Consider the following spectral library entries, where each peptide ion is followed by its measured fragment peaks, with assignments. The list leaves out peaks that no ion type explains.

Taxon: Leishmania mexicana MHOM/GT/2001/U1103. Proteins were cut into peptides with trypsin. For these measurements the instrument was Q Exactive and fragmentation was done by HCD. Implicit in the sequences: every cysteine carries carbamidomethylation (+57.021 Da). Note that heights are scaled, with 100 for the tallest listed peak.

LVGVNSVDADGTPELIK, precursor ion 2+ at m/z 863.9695
m/z 185.17 | rel 71 | ann a2+
m/z 199.11 | rel 10 | ann int TP
m/z 202.08 | rel 9 | ann int NS
m/z 213.16 | rel 46 | ann b2+
m/z 227.10 | rel 51 | ann int PE
m/z 260.20 | rel 11 | ann y2+
m/z 270.18 | rel 56 | ann b3+
m/z 271.14 | rel 9 | ann int GVN
m/z 301.15 | rel 7 | ann int VNS
m/z 340.19 | rel 47 | ann int PEL
m/z 358.17 | rel 10 | ann int GVNS
m/z 370.21 | rel 9 | ann int VGVN
m/z 373.28 | rel 11 | ann y3+
m/z 453.27 | rel 11 | ann int PELI
m/z 599.38 | rel 100 | ann y5+
m/z 757.45 | rel 38 | ann y7+
m/z 943.51 | rel 14 | ann y9+
m/z 1058.53 | rel 40 | ann y10+
m/z 1244.64 | rel 13 | ann y12+
m/z 1358.68 | rel 14 | ann y13+
Match probability: 99%